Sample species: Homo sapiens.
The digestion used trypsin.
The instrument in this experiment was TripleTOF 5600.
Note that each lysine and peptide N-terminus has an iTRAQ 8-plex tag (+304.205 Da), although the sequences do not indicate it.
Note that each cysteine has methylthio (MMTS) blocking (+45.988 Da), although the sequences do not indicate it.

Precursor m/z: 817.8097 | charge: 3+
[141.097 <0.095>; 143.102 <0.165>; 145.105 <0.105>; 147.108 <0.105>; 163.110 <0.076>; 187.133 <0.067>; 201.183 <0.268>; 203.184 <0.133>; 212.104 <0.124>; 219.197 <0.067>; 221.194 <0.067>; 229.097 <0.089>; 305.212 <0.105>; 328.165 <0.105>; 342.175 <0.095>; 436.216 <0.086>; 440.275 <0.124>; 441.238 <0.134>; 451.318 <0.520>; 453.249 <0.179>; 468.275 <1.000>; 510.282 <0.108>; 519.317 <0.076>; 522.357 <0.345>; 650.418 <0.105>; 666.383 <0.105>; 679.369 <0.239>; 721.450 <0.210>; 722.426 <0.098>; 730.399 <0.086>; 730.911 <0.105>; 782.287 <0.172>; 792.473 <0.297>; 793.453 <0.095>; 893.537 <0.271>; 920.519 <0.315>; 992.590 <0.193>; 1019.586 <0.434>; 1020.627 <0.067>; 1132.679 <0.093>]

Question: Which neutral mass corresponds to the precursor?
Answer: 2450.407 Da [(m/z − 1.00728) × 3].

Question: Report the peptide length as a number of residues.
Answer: Peptide length = 18 residues.

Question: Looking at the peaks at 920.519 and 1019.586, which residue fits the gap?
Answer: They sit 99.067 apart, and that matches valine (V) (residue mass 99.068).

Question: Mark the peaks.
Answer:
- 451.318: y1
- 522.357: y2
- 650.418: y3
- 721.450: y4
- 792.473: y5
- 893.537: y6
- 992.590: y7
- 468.275: b1
- 679.369: b3
- 920.519: b5
- 1019.586: b6
- 1132.679: b7
- 440.275: a1
- 212.104: internal PN
- 342.175: internal IGGN
- 453.249: internal PNLQ
- 305.212: intact tag

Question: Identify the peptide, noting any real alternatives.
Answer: YPNLQVIGGNVVTAAQAK (99%)